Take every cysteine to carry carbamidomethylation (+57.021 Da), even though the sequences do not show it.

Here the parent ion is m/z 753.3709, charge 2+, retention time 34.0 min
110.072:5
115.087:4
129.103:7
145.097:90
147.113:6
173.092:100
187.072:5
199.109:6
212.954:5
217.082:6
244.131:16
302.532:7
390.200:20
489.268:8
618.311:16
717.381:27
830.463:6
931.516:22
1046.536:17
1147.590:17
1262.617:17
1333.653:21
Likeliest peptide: TAADTDTLVEVNEK, 99%
Elemental formula: C62H104N16O27; Mass error: +1.0 ppm; Backbone bonds with an ion: 11 of 13; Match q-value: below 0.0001
Fragment matches: y1+ (147.113), y3+ (390.200), y4+ (489.268), y5+ (618.311), y6+ (717.381), y7+ (830.463), y8+ (931.516), y9+ (1046.536), y10+ (1147.590), y11+ (1262.617), y12+ (1333.653), b2+ (173.092), b3+ (244.131), y1-H2O+ (129.103), a2+ (145.097), int. AD (187.072), int. DT (217.082)

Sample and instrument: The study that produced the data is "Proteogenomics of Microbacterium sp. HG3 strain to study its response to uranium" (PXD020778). In terms of species, the sample is from Microbacterium sp. Recorded for this sample: strain: HG3. Proteolysis: trypsin. Analysis was carried out on Q Exactive HF.